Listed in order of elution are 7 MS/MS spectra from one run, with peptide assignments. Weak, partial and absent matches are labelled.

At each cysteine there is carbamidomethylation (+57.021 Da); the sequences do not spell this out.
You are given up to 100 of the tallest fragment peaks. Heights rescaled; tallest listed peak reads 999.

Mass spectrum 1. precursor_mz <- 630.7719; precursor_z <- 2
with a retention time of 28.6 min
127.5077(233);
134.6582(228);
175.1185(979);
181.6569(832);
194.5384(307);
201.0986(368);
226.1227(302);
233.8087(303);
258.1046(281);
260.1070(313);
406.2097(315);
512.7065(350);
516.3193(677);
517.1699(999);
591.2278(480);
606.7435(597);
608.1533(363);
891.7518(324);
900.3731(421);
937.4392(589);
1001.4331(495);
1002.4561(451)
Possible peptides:
1) VCTSSGSPM(ox)YR (strong, 90%)
Matched intensity: 27%
Bonds covered: 3 of 10
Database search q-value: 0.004
Peak labels: 175.1185 [y1]; 900.3731 [y8]; 1001.4331 [y9]; 260.1070 [b2]; 937.4392 [y9-CH4SO]

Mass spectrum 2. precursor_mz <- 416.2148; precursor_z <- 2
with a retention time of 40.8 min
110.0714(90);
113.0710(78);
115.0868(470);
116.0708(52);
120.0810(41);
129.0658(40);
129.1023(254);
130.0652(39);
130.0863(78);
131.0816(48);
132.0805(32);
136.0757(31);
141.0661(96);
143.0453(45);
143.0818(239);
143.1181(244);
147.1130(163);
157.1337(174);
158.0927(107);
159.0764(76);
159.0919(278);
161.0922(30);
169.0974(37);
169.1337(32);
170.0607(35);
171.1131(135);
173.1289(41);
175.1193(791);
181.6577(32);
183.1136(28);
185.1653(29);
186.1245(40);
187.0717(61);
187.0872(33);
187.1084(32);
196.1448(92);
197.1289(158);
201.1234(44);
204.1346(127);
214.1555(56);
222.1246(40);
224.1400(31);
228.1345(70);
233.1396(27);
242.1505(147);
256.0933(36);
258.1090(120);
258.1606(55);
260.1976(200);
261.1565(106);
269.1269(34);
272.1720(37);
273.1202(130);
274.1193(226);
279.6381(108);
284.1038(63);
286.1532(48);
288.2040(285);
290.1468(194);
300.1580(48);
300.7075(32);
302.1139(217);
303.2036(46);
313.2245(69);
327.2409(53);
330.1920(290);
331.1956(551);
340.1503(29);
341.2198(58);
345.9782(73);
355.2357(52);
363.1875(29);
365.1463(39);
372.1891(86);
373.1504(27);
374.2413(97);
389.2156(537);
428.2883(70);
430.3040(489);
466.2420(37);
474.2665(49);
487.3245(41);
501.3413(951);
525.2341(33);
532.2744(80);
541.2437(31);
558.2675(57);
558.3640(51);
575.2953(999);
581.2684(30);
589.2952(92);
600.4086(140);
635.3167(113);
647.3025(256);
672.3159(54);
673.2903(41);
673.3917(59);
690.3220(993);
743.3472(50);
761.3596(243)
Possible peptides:
1) ALDDIER (strong, 85%)
2) another sequence or form (very weak, 15%)
Matched intensity: 12%
Bonds covered: 3 of 6
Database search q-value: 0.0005
Peak labels: 175.1193 [y1]; 532.2744 [y4]; 647.3025 [y5]; 300.1580 [b3]; 158.0927 [y1-NH3]; 286.1532 [y2-H2O]; 743.3472 [y6-NH3]; 372.1891 [y6-NH3++]; 157.1337 [a2]
Probable co-eluting peptide: AADWVDR, charge 2, m/z 416.70; its peaks: 143.0818 [b2]; 258.1090 [b3]; 290.1468 [y2]; 389.2156 [y3]; 575.2953 [y4]; 690.3220 [y5]; 761.3596 [y6]

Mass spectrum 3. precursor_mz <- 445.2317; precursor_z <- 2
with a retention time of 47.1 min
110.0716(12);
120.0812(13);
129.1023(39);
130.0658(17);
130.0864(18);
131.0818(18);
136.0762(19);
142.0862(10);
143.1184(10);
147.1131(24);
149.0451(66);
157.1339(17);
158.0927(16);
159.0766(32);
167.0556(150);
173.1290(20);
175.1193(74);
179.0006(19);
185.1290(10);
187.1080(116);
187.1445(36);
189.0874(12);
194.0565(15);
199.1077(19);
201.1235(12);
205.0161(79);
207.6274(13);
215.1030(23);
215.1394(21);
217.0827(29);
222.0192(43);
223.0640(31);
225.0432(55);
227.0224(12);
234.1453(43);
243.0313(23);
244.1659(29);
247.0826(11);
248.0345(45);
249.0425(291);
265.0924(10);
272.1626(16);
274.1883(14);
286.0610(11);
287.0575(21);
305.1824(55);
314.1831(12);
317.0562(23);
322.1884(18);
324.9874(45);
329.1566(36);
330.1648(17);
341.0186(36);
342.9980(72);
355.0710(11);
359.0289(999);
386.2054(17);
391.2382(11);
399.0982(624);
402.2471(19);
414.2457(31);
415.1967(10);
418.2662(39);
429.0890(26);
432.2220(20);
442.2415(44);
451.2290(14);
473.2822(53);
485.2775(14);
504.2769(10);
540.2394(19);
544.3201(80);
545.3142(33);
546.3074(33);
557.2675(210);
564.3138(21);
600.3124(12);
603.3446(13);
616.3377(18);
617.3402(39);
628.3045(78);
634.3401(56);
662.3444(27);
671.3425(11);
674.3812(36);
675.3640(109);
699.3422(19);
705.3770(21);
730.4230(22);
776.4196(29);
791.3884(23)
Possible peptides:
1) DVMAAAGVR (strong, 90%)
Matched intensity: 11%
Bonds covered: 6 of 8
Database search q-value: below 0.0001
Peak labels: 175.1193 [y1]; 274.1883 [y2]; 402.2471 [y4]; 473.2822 [y5]; 544.3201 [y6]; 675.3640 [y7]; 215.1030 [b2]; 158.0927 [y1-NH3]; 314.1831 [y3-NH3]; 187.1080 [a2]
Probable co-eluting peptide: RDGIDAASEIASK, charge 3, m/z 444.90; its peaks: 147.1131 [y1]; 234.1453 [y2]; 305.1824 [y3]; 329.1566 [b3]; 418.2662 [y4]; 442.2415 [b4]; 557.2675 [b5]; 628.3045 [b6]; 634.3401 [y6]; 699.3422 [b7]; 705.3770 [y7]; 776.4196 [y8]

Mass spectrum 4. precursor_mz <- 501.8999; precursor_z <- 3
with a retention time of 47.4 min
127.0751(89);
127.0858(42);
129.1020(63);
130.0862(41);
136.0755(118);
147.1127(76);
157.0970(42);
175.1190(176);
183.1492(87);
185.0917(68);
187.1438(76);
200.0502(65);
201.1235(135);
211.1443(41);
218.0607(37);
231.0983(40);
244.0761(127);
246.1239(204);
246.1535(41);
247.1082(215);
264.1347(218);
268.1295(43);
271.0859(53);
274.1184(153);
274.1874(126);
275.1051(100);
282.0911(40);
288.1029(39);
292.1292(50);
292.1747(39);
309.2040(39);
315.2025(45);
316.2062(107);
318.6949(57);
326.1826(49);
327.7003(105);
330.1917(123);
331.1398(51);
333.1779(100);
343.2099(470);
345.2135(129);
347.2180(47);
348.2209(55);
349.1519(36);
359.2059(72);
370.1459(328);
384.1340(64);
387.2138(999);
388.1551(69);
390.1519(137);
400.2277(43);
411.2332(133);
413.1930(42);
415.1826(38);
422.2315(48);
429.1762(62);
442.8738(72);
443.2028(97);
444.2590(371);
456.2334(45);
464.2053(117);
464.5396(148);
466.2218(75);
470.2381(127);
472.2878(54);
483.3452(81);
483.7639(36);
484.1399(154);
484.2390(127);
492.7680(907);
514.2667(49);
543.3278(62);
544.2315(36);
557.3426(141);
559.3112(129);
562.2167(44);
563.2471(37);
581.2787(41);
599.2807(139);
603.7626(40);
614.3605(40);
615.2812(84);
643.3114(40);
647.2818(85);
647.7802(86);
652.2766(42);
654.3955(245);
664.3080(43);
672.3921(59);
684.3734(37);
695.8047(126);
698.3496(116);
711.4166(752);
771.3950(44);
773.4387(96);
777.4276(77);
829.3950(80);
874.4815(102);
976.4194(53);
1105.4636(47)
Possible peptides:
1) LPSTEM(ox)MVEHGEK (moderate, 80%)
2) LPSTEMM(ox)VEHGEK (very weak, 10%)
The fragments leave the site open.
Peak labels, assuming the first: 147.1127 [y1]; 333.1779 [y3]; 470.2381 [y4]; 599.2807 [y5]; 698.3496 [y6]; 829.3950 [y7]; 976.4194 [y8]; 1105.4636 [y9]; 603.7626 [y10++]; 647.2818 [y11++]; 695.8047 [y12++]; 464.2053 [y12+++]; 211.1443 [b2]; 129.1020 [y1-H2O]; 130.0862 [y1-NH3]; 544.2315 [y9-H2O++]; 615.2812 [y11-CH4SO++]; 183.1492 [a2]; 464.5396 [y12+++ isotope]; 647.7802 [y11++ isotope]

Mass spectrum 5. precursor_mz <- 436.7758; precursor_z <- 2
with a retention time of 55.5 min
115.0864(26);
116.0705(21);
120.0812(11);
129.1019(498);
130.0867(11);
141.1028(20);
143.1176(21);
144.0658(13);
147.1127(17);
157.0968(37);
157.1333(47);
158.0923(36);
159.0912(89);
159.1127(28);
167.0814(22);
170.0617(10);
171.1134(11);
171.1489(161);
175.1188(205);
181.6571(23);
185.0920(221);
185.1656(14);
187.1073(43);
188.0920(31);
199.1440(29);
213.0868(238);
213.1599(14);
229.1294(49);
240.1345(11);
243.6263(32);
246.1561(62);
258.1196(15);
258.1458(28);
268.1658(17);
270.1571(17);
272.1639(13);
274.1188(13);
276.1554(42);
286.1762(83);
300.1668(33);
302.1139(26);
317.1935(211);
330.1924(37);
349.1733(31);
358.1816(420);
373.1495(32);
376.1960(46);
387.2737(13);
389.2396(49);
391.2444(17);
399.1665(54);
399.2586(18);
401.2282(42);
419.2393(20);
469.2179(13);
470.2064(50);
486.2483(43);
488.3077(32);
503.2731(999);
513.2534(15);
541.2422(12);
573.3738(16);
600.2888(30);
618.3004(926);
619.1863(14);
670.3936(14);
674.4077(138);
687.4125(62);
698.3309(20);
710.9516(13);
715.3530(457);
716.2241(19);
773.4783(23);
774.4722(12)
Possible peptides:
1) VVSVVLEK (strong, 90%)
Matched intensity: 18%
Bonds covered: 7 of 7
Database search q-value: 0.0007
Peak labels: 147.1127 [y1]; 276.1554 [y2]; 389.2396 [y3]; 488.3077 [y4]; 674.4077 [y6]; 773.4783 [y7]; 199.1440 [b2]; 286.1762 [b3]; 129.1019 [y1-H2O]; 130.0867 [y1-NH3]; 258.1458 [y2-H2O]; 268.1658 [b3-H2O]; 171.1489 [a2]
Probable co-eluting peptide: GVPDWAAR, charge 2, m/z 436.23; its peaks: 157.0968 [b2]; 175.1188 [y1]; 246.1561 [y2]; 317.1935 [y3]; 503.2731 [y4]; 618.3004 [y5]; 715.3530 [y6]

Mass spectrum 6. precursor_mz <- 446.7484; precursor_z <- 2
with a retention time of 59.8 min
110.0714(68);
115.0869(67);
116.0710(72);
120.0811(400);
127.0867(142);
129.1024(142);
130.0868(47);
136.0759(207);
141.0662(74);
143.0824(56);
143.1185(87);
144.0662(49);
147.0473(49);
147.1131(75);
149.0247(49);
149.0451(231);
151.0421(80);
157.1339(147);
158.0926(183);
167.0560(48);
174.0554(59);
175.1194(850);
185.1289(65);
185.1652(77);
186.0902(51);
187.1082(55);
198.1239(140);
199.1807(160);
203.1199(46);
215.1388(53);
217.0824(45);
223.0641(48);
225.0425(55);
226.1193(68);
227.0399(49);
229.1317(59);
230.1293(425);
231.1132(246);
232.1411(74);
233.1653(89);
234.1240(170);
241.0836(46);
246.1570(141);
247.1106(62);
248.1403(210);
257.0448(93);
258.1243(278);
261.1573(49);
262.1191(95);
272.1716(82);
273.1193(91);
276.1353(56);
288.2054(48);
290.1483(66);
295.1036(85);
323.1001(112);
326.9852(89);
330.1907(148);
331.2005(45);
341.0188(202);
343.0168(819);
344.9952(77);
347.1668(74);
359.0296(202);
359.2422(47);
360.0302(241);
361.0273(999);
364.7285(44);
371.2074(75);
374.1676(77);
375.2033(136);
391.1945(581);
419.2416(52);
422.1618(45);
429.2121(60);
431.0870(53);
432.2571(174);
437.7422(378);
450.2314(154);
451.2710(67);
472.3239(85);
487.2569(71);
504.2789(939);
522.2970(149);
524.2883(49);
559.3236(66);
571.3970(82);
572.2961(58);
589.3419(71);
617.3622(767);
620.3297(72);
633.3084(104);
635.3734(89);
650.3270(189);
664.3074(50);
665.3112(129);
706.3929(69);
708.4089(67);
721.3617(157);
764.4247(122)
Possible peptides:
1) QFIITDR (very strong, 99%)
Matched intensity: 35%
Bonds covered: 6 of 6
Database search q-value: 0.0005
Peak labels: 175.1194 [y1]; 290.1483 [y2]; 391.1945 [y3]; 504.2789 [y4]; 617.3622 [y5]; 764.4247 [y6]; 276.1353 [b2]; 158.0926 [y1-NH3]; 273.1193 [y2-NH3]; 374.1676 [y3-NH3]; 487.2569 [y4-NH3]; 258.1243 [b2-H2O]; 371.2074 [b3-H2O]; 248.1403 [a2]; 437.7422 [precursor-H2O++]; 120.0811 [Imm-F]

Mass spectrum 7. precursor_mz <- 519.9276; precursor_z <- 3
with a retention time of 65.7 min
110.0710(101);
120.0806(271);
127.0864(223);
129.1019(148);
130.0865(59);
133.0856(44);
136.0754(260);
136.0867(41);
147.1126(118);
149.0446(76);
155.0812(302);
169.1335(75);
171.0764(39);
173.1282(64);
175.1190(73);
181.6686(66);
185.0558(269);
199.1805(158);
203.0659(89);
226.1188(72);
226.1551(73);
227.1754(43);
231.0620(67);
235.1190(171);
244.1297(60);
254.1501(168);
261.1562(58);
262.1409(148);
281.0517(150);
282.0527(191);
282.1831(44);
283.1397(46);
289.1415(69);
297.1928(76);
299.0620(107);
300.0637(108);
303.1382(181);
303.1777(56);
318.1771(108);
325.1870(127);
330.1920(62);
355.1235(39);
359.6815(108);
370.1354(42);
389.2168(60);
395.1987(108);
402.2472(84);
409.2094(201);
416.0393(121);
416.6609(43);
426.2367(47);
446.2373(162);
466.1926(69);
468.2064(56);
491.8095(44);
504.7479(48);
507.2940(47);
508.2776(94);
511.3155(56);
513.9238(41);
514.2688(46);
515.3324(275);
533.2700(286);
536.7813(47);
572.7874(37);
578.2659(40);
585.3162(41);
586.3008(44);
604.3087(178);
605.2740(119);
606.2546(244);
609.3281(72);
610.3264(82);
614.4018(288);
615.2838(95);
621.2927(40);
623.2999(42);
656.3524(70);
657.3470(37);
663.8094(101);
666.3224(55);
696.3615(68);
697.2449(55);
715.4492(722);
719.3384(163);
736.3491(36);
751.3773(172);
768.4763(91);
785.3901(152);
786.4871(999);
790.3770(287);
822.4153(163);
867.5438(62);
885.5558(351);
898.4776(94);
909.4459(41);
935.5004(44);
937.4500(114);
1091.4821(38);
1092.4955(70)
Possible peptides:
1) QEDLHLAFASGAGNK (very strong, 99%)
Matched intensity: 30%
Bonds covered: 11 of 14
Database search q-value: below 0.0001
Peak labels: 147.1126 [y1]; 261.1562 [y2]; 318.1771 [y3]; 389.2168 [y4]; 446.2373 [y5]; 533.2700 [y6]; 604.3087 [y7]; 751.3773 [y8]; 822.4153 [y9]; 935.5004 [y10]; 536.7813 [y11++]; 129.1019 [y1-H2O]; 130.0865 [y1-NH3]; 244.1297 [y2-NH3]; 586.3008 [y7-H2O]; 355.1235 [b3-H2O]; 468.2064 [b4-H2O]; 605.2740 [b5-H2O]; 606.2546 [b5-NH3]; 303.1382 [b5-H2O++]; 719.3384 [b6-NH3]; 359.6815 [b6-H2O++]; 790.3770 [b7-NH3]; 395.1987 [b7-H2O++]; 937.4500 [b8-NH3]; 504.7479 [b9-NH3++]; 513.9238 [precursor-H2O+++]; 110.0710 [Imm-H]; 120.0806 [Imm-F]
Probable co-eluting peptide: GPVATVLVQR, charge 2, m/z 520.32; its peaks: 155.0812 [b2]; 175.1190 [y1]; 254.1501 [b3]; 303.1777 [y2]; 325.1870 [b4]; 402.2472 [y3]; 426.2367 [b5]; 515.3324 [y4]; 614.4018 [y5]; 715.4492 [y6]; 786.4871 [y7]; 885.5558 [y8]

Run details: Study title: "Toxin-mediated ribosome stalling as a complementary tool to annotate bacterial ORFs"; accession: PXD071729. Sample: Mycobacterium tuberculosis H37Rv. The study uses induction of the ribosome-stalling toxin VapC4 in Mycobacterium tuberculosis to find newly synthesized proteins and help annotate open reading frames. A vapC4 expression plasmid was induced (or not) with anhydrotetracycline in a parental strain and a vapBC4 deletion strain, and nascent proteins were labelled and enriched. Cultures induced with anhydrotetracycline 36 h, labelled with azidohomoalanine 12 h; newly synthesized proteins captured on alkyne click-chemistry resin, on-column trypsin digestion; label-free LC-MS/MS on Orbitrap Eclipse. The digestion used trypsin. The measurements were made on Orbitrap Eclipse.